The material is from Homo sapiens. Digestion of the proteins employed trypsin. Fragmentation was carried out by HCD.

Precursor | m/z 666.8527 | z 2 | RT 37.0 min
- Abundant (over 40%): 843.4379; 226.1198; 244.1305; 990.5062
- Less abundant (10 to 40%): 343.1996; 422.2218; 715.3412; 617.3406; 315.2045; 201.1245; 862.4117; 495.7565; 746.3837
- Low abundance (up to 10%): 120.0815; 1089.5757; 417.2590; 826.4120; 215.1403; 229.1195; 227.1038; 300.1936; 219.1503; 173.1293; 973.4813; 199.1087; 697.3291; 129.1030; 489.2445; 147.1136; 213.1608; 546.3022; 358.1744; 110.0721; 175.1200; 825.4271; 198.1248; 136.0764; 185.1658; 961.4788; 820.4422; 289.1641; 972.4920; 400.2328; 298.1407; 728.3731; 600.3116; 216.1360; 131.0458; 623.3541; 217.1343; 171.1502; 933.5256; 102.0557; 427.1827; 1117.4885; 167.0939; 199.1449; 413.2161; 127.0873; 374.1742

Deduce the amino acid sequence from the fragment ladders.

Since the precursor at m/z 666.8527 has charge 2+, its neutral mass is 1331.691 Da.

In the y series, reading runs from the C-terminus and begins at water plus a proton (19.018):
y1 147.1136: +128.0958 = K
y3 417.2590: +270.1454 = maybe N + R; order not shown
y4 546.3022: +129.0432 = E
y5 617.3406: +71.0384 = A
y6 746.3837: +129.0431 = E
y7 843.4379: +97.0542 = P
y8 990.5062: +147.0683 = F
y9 1089.5757: +99.0695 = V
Last y -> MH+ (whole peptide): 243.12 = maybe D + K, or R + S; order not shown

b ions: N-terminus first, starting mass one proton (1.007):
b1 131.0458: +130.0385 = S with the terminal +43.01
b2 244.1305: +113.0847 = L/I
b3 343.1996: +99.0691 = V

Putting the steps together: (carb)-SLVFPEAE[270.1454]K. This is not a full sequence. Mass does not tell L from I, so L stands for either.

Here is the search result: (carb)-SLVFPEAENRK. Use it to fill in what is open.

NR weighs 270.144, for the gap of 270.1454.
Peptide mass: 1331.683 Da (calculated).

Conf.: 99%
Fragment matches:
147.11,y1
417.26,y3
546.30,y4
617.34,y5
746.38,y6
843.44,y7
422.22,y7++
990.51,y8
495.76,y8++
1089.58,y9
131.05,b1
244.13,b2
343.20,b3
129.10,y1-H2O
400.23,y3-NH3
600.31,y5-NH3
728.37,y6-H2O
825.43,y7-H2O
826.41,y7-NH3
413.22,y7-H2O++
972.49,y8-H2O
973.48,y8-NH3
226.12,b2-H2O
216.14,a2
315.20,a3
185.17,LV-CO internal
199.11,PE-CO internal
213.16,LV internal
227.10,PE internal
298.14,PEA internal
374.17,FPE internal
427.18,PEAE internal
697.33,PEAENR internal
102.06,Imm-E
120.08,Imm-F